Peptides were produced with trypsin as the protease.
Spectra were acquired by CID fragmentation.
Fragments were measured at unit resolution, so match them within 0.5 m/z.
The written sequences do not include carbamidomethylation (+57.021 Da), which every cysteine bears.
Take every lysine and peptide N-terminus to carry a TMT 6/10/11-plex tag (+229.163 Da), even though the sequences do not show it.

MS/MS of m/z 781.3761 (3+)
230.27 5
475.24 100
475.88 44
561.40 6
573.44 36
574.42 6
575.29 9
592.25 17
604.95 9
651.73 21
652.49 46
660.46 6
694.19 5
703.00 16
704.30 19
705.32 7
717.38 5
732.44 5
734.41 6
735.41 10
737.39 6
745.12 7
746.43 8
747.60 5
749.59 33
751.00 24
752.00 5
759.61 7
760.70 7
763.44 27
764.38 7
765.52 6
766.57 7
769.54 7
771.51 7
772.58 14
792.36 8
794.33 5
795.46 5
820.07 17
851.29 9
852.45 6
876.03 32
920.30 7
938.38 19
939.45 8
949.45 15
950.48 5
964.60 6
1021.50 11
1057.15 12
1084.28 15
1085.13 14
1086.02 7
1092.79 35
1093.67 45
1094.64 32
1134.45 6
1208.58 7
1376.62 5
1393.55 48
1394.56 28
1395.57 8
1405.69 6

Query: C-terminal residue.
The residue is arginine (R).

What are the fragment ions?
- 592.25: y4
- 949.45: y5 +K
- 475.24: y5 2+
- 561.40: y7 2+ +GD
- 1208.58: y8 +S
- 604.95: y8 2+
- 703.00: y10 2+ +PV
- 746.43: y11 2+ +S
- 820.07: y12 2+ +F
- 964.60: y14 2+ +CE
- 1021.50: y15 2+ +N
- 575.29: b3 +ANC
- 704.30: b4 +E
- 851.29: b5 +F
- 938.38: b6 +S
- 1134.45: b8 +PV
- 1393.55: b11 +SGD
- 876.03: b12 2+ +K
- 1084.28: b15 2+ +PCC
- 737.39: y11-H2O 2+
- 920.30: b6-H2O
- 1376.62: b11-NH3
- 705.32: b4 M+1
- 852.45: b5 M+1
- 939.45: b6 M+1
- 950.48: y5 M+1
- 1394.56: b11 M+1

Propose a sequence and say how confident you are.
ANCEFSPVSGDKPCCR [99%]

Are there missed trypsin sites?
The peptide contains none.

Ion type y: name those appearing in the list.
y4, y5, y7, y8, y10, y11, y12, y14 and y15.

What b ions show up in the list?
b3, b4, b5, b6, b8, b11, b12 and b15.

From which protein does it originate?
ADP-ribosyl cyclase/cyclic ADP-ribose hydrolase 1 (CD38, P28907), residues 2 to 17.